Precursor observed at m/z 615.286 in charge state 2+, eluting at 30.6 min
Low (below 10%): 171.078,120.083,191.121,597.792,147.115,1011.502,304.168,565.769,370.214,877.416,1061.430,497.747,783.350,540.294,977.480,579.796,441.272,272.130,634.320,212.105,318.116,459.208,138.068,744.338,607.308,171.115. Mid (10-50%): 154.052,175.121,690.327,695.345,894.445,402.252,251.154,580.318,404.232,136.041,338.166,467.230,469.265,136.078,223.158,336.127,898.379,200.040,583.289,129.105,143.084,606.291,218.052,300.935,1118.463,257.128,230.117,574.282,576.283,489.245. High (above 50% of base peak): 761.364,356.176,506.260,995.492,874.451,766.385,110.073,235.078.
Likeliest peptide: SM[Oxidation]TQADIYER, probability 99%
PTMs: oxidation on M2; Elemental formula: C50H80N14O20S; Monoisotopic mass: 1228.5394 Da; Explained intensity: 32%; From protein: ATP-dependent helicase/nuclease subunit A (addA, A0A291KE63); Location: 615-624; Protein's organism: Brochothrix thermosphacta; Measured neutral mass: 1228.557 Da
Matched peaks: 136.08 is imm. Y, 171.08 is b2-CH4SO+, 175.12 is y1+, 235.08 is b2+, 272.13 is b3-CH4SO+, 304.17 is y2+, 318.12 is b3-H2O+, 336.13 is b3+, 467.23 is y3+, 489.25 is y8-H2O++, 580.32 is y4+, 583.29 is prec-CH4SO++, 695.35 is y5+, 766.39 is y6+, 877.42 is y7-NH3+, 894.45 is y7+, 977.48 is y8-H2O+, 995.49 is y8+

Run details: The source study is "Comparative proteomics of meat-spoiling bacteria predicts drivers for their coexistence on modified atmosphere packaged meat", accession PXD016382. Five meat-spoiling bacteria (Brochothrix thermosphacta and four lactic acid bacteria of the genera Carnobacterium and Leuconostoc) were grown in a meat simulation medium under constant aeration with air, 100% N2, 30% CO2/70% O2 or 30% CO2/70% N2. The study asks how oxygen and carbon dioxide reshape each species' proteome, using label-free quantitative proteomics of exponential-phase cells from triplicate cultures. Peptides were generated by digestion with trypsin. The spectra come from Q Exactive HF-X, and fragmentation was by HCD.